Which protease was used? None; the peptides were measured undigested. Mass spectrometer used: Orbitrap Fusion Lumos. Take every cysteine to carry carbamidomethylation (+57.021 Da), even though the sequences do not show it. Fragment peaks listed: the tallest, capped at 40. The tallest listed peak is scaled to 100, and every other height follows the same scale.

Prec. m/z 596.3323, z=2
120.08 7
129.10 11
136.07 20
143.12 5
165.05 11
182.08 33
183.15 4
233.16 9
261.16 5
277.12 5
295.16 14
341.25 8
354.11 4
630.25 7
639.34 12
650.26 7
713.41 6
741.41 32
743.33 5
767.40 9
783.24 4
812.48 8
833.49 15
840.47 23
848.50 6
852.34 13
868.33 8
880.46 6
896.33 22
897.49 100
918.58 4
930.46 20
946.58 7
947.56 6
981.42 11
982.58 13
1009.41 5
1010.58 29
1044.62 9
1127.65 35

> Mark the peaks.
Imm-Y: 136.07
y1: 182.08
y2: 295.16
a6: 713.41
b6: 741.41
a7: 812.48
b8-CH4SO: 833.49
b7: 840.47
y7: 848.50
b8-NH3: 880.46
b8: 897.49
b9-CH4SO: 946.58
y8: 947.56
a9: 982.58
b9: 1010.58
y9: 1044.62

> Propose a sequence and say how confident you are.
M(ox)PVRLQVGLY
Confidence in the match: 0.99